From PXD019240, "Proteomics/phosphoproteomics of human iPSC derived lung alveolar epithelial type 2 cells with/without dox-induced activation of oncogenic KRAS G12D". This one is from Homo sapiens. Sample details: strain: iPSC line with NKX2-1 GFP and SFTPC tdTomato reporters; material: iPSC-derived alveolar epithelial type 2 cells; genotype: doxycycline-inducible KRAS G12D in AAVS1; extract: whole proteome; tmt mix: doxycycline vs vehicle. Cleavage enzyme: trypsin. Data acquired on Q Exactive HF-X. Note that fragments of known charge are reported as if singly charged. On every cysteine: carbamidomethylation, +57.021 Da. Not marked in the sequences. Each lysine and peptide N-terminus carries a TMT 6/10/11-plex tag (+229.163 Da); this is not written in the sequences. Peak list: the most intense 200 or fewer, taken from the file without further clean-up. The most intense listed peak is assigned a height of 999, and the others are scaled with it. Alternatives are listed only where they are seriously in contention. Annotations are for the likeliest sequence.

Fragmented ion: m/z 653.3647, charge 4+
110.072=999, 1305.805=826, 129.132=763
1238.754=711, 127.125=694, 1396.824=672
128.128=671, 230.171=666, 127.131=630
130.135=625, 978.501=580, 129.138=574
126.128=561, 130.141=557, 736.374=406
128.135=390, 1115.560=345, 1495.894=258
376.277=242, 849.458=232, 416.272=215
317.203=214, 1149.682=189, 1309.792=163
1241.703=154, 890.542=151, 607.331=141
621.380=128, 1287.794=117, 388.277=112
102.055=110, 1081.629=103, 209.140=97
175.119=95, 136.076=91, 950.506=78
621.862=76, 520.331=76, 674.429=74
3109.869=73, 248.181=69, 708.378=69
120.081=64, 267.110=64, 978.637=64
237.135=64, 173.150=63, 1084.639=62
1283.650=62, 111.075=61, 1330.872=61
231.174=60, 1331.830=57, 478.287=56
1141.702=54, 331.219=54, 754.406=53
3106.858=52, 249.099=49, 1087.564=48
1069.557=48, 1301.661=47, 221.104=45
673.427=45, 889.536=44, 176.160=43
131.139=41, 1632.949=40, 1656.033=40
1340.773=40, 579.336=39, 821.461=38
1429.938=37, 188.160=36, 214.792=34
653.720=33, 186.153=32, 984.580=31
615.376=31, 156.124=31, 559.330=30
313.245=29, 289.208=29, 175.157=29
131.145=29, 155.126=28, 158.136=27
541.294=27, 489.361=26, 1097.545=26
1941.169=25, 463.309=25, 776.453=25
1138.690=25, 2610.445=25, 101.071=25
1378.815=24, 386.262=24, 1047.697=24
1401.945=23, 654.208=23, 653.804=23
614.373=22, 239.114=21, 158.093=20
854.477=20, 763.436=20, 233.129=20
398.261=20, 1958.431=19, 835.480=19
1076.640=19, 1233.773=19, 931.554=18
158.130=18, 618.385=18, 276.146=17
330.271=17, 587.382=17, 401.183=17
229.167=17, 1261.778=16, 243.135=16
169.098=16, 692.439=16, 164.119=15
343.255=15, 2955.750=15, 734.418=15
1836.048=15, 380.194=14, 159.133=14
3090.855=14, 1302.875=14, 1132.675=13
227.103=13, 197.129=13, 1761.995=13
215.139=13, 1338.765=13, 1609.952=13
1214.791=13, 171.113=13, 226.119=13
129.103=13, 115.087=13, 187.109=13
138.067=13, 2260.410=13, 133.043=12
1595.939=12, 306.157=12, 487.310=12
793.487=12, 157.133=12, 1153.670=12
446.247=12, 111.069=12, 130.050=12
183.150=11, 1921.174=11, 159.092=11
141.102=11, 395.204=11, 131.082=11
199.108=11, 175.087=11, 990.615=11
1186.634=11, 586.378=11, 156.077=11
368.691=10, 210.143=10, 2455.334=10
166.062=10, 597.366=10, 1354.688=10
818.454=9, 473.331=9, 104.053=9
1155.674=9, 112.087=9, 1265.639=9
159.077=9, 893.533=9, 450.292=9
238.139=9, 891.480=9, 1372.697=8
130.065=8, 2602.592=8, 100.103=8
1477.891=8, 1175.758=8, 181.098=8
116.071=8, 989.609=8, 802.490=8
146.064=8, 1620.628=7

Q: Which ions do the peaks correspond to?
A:
- y1+ +K, 376.277
- y2+ +S, 463.309
- y3+ +G, 520.331
- y4+ +T, 621.380
- y5+ +K, 978.637
- y6+ +Y, 1141.702
- y7+ +P, 1238.754
- y8+ +A, 1309.792
- y9+ +S, 1396.824
- y10+ +V, 1495.894
- y11+ +H, 1632.949
- y12+ +E, 1761.995
- b1+ +T, 331.219
- b2+ +F, 478.287
- b3+ +E, 607.331
- b4+ +E, 736.374
- b5+ +L, 849.458
- b6+ +E, 978.501
- b7+ +H, 1115.560
- b9+ +VS, 1301.661
- b10+ +A, 1372.697
- y9-H2O+, 1378.815
- y10-H2O+, 1477.891
- b7-H2O+, 1097.545
- b9-H2O+, 1283.650
- b10-H2O+, 1354.688
- a2+, 450.292
- a3+, 579.336
- a4+, 708.378
- a5+, 821.461
- a6+, 950.506
- a7+, 1087.564
- parent+, 2610.445
- SA-CO internal, 131.082
- AP-CO internal, 141.102
- SA internal, 159.077
- AP internal, 169.098
- VS internal, 187.109
- HV-CO internal, 209.140
- EL-CO internal, 215.139
- HV internal, 237.135
- EH-CO internal, 239.114
- EL internal, 243.135
- EH-H2O internal, 249.099
- EH internal, 267.110
- LEH internal, 380.194
- HVSA internal, 395.204
- PYK internal, 618.385
- PYKTG internal, 776.453
- E immonium, 102.055
- H immonium, 110.072
- F immonium, 120.081
- Y immonium, 136.076
- tag ion, 230.171
- reporter ion, 126.128
- reporter ion, 127.125
- reporter ion, 127.131
- reporter ion, 128.128
- reporter ion, 128.135
- reporter ion, 129.132
- reporter ion, 129.138
- reporter ion, 130.135
- reporter ion, 130.141
- reporter ion, 131.139
- reporter ion, 131.145
- H immonium isotope, 111.075
- HV-CO internal isotope, 210.143
- tag ion isotope, 231.174
- HV internal isotope, 238.139

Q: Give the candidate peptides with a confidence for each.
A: TFEELEHVSAPYKTGSK 0.99

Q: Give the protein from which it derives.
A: S1 RNA-binding domain-containing protein 1 (SRBD1, Q8N5C6), residues 304 to 320.

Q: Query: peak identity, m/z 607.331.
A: Peak m/z 607.331 -> b3+: the first 3 residues (TFE), charge 1+.